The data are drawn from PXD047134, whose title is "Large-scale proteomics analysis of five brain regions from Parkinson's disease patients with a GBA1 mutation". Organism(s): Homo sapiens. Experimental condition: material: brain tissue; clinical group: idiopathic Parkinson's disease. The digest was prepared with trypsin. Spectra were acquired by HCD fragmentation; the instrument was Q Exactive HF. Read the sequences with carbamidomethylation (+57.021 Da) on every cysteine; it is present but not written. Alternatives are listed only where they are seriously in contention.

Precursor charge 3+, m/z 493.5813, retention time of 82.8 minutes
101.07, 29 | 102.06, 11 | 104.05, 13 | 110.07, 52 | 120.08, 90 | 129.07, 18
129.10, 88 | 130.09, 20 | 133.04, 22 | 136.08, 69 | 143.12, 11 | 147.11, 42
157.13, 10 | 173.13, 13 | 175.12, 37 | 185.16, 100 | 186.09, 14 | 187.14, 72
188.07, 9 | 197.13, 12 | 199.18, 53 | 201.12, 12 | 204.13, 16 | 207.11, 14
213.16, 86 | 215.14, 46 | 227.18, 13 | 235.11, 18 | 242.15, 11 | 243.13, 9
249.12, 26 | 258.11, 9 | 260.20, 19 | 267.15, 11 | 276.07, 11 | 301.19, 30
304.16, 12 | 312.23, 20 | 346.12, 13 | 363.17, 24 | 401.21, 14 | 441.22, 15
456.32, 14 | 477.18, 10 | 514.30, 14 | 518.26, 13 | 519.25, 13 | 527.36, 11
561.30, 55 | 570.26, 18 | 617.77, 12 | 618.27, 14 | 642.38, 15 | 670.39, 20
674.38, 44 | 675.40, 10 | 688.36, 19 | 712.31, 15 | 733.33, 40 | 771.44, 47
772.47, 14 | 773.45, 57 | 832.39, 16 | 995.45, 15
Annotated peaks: imm(Y) at 136.08, a_2 at 199.18, imm(H) at 110.07, y_5 at 733.33, y_1 at 175.12, imm(Q) at 101.07, y_4 at 570.26, y_6 at 832.39, y_7 at 995.45, y_3 at 441.22, y_9-NH3(2+) at 618.27, b_2 at 227.18, y_9-H2O(2+) at 617.77, y_2 at 304.16, imm(E) at 102.06
Candidates:
1. LLQEYVYEHER: 99%
PTMs: none
Formula: C67H99N17O21
Theoretical neutral mass: 1477.7201 Da
Intensity explained: 24%
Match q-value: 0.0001
Protein: Metabotropic glutamate receptor 1 (GRM1, Q13255)
Organism: Homo sapiens
Probably mixed in: LVVLGSGGVGK [z=2] - y_1 at 147.11, y_2 at 204.13, b_2 at 213.16, b_3 at 312.23, y_7 at 561.30, y_8 at 674.38, y_9 at 773.45